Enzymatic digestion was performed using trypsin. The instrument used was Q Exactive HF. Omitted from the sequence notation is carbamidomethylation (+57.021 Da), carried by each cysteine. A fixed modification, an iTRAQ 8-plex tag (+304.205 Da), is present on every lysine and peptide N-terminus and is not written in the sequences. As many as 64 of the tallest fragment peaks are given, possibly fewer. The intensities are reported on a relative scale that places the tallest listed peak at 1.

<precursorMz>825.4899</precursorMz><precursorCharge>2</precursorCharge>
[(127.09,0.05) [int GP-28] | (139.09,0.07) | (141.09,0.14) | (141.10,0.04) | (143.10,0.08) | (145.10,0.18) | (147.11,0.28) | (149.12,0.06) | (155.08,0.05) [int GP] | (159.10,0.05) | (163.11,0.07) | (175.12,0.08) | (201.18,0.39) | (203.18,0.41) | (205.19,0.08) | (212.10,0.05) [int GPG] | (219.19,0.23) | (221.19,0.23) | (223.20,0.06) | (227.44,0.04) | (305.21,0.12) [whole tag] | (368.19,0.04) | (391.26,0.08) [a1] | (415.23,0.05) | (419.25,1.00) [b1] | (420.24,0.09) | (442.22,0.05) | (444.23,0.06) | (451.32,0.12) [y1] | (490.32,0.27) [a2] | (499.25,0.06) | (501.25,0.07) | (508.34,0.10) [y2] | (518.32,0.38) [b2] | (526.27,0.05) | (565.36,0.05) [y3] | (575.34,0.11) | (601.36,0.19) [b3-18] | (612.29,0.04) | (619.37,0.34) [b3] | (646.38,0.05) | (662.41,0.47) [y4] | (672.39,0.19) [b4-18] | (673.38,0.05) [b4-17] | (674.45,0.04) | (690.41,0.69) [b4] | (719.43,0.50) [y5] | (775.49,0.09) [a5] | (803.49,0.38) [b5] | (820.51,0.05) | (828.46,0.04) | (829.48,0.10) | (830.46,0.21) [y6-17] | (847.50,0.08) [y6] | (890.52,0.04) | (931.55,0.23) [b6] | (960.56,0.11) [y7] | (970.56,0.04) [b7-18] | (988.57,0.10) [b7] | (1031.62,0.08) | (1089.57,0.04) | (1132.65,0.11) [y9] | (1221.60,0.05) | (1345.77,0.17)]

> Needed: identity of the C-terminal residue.
Lysine (K).

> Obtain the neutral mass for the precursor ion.
From (m/z − 1.00728) × 2 we get 1648.965 Da.

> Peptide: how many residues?
Residue count: 11.

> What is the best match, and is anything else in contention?
- NVTAIQGPGGK: 99%

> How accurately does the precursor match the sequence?
With a calculated m/z of 825.4934, the error comes to -4.2 ppm.

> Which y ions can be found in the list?
y1, y2, y3, y4, y5, y6, y7 and y9.

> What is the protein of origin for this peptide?
Isocitrate dehydrogenase [NAD] subunit, mitochondrial (IDH3A, A0A8C2QX64), residues 95 to 105.

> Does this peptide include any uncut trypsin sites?
No.